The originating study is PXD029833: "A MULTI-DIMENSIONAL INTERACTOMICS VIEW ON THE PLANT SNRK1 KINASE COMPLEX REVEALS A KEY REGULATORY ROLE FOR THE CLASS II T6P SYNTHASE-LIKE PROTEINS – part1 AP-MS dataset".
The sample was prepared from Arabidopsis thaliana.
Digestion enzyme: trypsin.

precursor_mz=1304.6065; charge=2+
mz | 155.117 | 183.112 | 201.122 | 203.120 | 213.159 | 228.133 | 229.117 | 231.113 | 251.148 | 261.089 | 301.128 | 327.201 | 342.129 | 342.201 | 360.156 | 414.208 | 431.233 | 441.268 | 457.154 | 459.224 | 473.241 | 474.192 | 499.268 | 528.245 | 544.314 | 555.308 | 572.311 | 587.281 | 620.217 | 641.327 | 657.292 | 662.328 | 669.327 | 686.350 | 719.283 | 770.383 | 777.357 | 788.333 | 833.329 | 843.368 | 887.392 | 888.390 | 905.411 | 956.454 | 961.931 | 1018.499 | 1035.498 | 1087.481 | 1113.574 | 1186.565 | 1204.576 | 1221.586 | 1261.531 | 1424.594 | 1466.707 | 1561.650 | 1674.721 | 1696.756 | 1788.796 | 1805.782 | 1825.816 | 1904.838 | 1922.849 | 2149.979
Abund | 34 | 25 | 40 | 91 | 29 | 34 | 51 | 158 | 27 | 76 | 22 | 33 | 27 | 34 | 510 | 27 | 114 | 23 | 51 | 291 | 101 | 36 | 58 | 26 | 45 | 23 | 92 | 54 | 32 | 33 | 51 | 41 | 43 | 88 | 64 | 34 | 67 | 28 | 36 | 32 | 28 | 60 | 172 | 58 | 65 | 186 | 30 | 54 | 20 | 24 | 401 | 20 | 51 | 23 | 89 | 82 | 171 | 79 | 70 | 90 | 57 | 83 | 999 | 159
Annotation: 499.268 = y4, 662.328 = y5 +Y, 777.357 = y6 +D, 905.411 = y7 +Q, 1018.499 = y8 +I, 1204.576 = y9 +W, 1466.707 = y11 +YV, 1696.756 = y13 +DD, 1825.816 = y14 +E, 1922.849 = y15 +P, 961.931 = y15(2+), 2149.979 = y17 +IN, 231.113 = b2 +VM, 360.156 = b3 +E, 459.224 = b4 +V, 572.311 = b5 +I, 686.350 = b6 +N, 888.390 = y7-17, 1186.565 = y9-18, 1904.838 = y15-18, 669.327 = b6-17, 203.120 = a2, 431.233 = a4, 544.314 = a5, 201.122 = internal EV-28, 213.159 = internal VI, 228.133 = internal IN, 229.117 = internal EV, 251.148 = internal HL, 261.089 = internal ME, 301.128 = internal YH, 327.201 = internal VIN, 342.129 = internal PED, 342.201 = internal EVI, 414.208 = internal YHL, 457.154 = internal PEDD, 473.241 = internal MEVI, 620.217 = internal PEDDY, 719.283 = internal PEDDYV
Top candidate: VMEVINPEDDYVWIQDYHLMV (confidence 99%)
PTMs: none | Intensity explained: 80% | Cleavages seen: 14 of 20 | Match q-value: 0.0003 | Precursor neutral mass: 2607.198 Da | Order not shown by the fragments: V1-M2, Y11-V12, H18-V21